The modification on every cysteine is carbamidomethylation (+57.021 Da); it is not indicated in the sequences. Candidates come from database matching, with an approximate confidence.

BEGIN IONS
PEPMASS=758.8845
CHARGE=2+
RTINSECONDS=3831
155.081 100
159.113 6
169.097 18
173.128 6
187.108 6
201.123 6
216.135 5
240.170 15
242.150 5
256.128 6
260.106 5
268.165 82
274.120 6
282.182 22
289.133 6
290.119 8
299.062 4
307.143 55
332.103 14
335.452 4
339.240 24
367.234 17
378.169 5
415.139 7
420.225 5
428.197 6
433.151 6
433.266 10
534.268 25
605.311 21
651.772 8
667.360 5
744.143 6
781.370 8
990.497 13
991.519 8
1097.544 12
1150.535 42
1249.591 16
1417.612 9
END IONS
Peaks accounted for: 307.143 -> y_2 +CK; 420.225 -> y_3 +I; 534.268 -> y_4 +N; 605.311 -> y_5 +A; 990.497 -> y_9; 1150.535 -> y_10 +C; 1249.591 -> y_11 +V; 155.081 -> b_2 +PG; 268.165 -> b_3 +I; 367.234 -> b_4 +V; 1097.544 -> b_11; 289.133 -> y_2-18; 290.119 -> y_2-17; 781.370 -> b_8-18; 240.170 -> a_3; 339.240 -> a_4; 260.106 -> internal VC; 274.120 -> internal IC; 332.103 -> internal CGN; 433.151 -> internal CGNT
Likeliest peptide: PGIVCGNTLANICK (prob. 0.99)
PTMs: only the fixed ones; Theoretical neutral mass: 1515.7538 Da; Explained intensity: 76%; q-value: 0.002; Measured neutral mass: 1515.754 Da; Termini: one end was not made by the enzyme

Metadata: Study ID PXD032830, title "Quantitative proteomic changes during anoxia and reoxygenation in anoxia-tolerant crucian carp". Sample details: organism: Carassius carassius. Proteins were digested with trypsin. MS used: Q Exactive.